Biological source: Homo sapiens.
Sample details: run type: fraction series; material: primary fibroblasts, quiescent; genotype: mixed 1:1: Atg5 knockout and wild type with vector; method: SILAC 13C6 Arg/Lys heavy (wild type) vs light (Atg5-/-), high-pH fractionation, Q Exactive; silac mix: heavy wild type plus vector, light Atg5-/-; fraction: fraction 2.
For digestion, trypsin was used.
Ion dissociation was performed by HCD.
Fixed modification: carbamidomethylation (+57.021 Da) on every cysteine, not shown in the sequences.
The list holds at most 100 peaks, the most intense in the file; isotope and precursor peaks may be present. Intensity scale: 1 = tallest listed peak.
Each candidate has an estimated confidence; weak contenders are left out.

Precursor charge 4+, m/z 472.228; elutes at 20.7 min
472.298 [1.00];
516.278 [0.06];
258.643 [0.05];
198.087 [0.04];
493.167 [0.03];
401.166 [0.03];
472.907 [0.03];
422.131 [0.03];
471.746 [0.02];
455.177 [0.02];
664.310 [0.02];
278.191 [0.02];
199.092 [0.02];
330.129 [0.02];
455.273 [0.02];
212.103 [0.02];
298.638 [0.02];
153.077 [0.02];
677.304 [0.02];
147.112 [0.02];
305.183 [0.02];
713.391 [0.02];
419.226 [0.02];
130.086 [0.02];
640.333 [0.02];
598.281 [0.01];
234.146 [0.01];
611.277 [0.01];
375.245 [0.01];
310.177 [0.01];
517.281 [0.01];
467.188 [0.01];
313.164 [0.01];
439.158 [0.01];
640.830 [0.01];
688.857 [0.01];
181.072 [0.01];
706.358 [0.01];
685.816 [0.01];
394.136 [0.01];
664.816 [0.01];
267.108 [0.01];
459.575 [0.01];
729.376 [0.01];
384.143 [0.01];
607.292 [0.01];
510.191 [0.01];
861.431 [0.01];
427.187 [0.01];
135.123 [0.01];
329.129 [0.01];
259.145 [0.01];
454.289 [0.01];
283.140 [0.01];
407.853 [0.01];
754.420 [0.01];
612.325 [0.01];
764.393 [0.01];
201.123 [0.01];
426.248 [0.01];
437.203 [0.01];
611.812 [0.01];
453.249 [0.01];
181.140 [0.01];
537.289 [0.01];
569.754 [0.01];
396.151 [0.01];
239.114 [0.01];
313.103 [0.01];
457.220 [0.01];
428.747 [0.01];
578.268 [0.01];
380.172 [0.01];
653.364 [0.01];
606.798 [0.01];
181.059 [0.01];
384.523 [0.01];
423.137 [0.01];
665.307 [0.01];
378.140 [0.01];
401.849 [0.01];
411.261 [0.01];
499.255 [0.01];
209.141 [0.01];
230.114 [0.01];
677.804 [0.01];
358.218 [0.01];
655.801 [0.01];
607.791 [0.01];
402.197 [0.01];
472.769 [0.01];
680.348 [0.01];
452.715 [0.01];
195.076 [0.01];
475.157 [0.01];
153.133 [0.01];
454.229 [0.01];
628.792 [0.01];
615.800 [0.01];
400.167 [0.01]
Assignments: 130.086 [y1-NH3]; 147.112 [y1]; 153.077 [a1]; 181.072 [b1]; 234.146 [y2]; 258.643 [y5^2]; 259.145 [y5^2 M+1]; 283.140 [internal-PNA]; 305.183 [y3]; 330.129 [internal-EEA]; 401.166 [b7^2]; 402.197 [y4-NH3]; 419.226 [y4]; 427.187 [internal-EEAP]; 439.158 [b3]; 459.575 [y13^3]; 499.255 [y5-NH3]; 510.191 [b4]; 516.278 [y5]; 517.281 [y5 M+1]; 569.754 [b10-NH3^2]; 578.268 [b10^2]; 611.812 [y11^2]; 628.792 [b11^2]; 640.333 [y12^2]; 640.830 [y12^2 M+1]; 677.304 [b12-NH3^2]; 677.804 [b12-NH3^2 M+1]; 680.348 [y13-NH3^2]; 685.816 [b12^2]; 688.857 [y13^2]
Sequence: [+43.0058]-HEEAPGHRPTTNPNASK
Assignment confidence: confident
Modifications: carbamylation on the N-terminus; Chemical formula: C77H120N28O28; Share of listed intensity explained: 21%; Bond coverage: 13 of 16; Protein's organism: Homo sapiens; Neutral mass: 1884.883 Da